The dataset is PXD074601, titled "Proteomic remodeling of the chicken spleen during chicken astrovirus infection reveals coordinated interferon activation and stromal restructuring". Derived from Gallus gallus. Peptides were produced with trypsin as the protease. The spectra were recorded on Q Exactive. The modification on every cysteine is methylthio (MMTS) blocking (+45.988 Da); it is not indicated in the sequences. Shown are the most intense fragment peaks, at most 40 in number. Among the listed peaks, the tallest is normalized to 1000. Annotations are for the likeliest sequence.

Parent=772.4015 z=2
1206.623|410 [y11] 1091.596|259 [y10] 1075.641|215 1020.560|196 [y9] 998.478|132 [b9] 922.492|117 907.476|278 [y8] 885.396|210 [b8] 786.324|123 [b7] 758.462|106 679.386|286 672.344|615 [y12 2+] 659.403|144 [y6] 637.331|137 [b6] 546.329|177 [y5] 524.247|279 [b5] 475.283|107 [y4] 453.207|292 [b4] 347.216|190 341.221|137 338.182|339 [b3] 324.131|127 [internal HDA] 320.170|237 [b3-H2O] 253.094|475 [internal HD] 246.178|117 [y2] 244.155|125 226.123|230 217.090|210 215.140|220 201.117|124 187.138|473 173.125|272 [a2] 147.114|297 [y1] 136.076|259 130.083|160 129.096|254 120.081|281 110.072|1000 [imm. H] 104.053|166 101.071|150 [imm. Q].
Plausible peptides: {"SLHDALCVLAQTVK": 0.99}
Mods: only the fixed ones; Theoretical neutral mass: 1542.7898 Da; Precursor error: -0.9 ppm; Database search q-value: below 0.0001; Protein: T-complex protein 1 subunit beta (CCT2, A0A8V0YCP2); Precursor neutral mass: 1542.788 Da; Residues whose order the peaks leave open: S1-L2, Q11-T12